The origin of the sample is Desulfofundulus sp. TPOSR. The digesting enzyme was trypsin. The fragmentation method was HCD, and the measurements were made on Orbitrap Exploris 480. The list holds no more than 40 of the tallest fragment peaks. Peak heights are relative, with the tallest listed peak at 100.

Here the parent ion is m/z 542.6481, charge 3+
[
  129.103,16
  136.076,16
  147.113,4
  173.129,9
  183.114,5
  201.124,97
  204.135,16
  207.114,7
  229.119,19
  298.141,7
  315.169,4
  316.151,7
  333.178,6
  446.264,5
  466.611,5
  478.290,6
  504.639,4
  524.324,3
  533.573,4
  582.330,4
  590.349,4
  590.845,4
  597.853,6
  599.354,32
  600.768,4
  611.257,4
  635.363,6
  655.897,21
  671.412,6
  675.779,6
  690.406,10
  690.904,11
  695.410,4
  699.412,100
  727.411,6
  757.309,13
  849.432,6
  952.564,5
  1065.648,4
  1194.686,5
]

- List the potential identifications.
  DLSIIERQPKLEGK
Confidence: 0.99
Other possibilities: none close

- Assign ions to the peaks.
  699.412: y12^2 | 201.124: a2 | 599.354: y10^2 | 655.897: y11^2 | 229.119: b2 | 129.103: y1-H2O | 204.135: y2 | 690.904: y12-NH3^2 | 690.406: y12-H2O^2 | 298.141: b3-H2O | 316.151: b3 | 671.412: y6 | 478.290: y8^2 | 333.178: y3 | 466.611: y12^3 | 446.264: y4 | 590.845: b10^2 | 315.169: y3-H2O | 582.330: b10-NH3^2 | 147.113: y1 | 590.349: y10-H2O^2